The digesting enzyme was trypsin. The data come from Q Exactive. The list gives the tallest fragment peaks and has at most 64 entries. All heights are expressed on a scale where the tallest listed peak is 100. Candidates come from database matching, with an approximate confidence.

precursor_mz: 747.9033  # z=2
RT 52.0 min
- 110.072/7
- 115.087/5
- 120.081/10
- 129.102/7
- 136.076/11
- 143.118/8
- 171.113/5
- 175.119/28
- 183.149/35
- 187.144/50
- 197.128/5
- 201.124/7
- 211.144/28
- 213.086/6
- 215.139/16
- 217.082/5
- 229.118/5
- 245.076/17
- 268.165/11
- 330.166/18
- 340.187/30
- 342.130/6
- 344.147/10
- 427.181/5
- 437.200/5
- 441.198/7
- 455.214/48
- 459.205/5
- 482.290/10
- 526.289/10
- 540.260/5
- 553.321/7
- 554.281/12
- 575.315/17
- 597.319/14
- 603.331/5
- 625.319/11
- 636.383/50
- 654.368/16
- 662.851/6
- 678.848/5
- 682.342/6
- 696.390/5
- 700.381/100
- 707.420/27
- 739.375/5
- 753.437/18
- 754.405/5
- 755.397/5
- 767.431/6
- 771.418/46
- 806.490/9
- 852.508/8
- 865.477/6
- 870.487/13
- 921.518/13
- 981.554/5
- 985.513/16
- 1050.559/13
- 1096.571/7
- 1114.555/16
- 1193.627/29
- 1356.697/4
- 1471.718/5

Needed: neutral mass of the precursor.
By the relation M = (m/z − 1.00728) × 2, M is 1493.792 Da.

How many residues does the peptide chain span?
Length: 14 residues.

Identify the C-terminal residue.
Arginine (R).

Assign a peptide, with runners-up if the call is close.
GLPLEDVAPPAM[+15.9949]LR (very high, 99%)

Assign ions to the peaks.
175.119 = y1, 603.331 = y5, 700.381 = y6, 771.418 = y7, 870.487 = y8, 985.513 = y9, 1114.555 = y10, 662.851 = y12^2+, 171.113 = b2, 268.165 = b3, 625.319 = b6, 636.383 = y6-CH4SO, 707.420 = y7-CH4SO, 806.490 = y8-CH4SO, 921.518 = y9-CH4SO, 1050.559 = y10-CH4SO, 143.118 = a2, 340.187 = int(PLE), 344.147 = int(EDV), 455.214 = int(PLED), 554.281 = int(PLEDV)

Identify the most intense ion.
What appears at m/z 700.381 is y6, namely the last 6 residues (PPAMLR), charge 1+.

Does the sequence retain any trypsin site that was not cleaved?
Count: 0.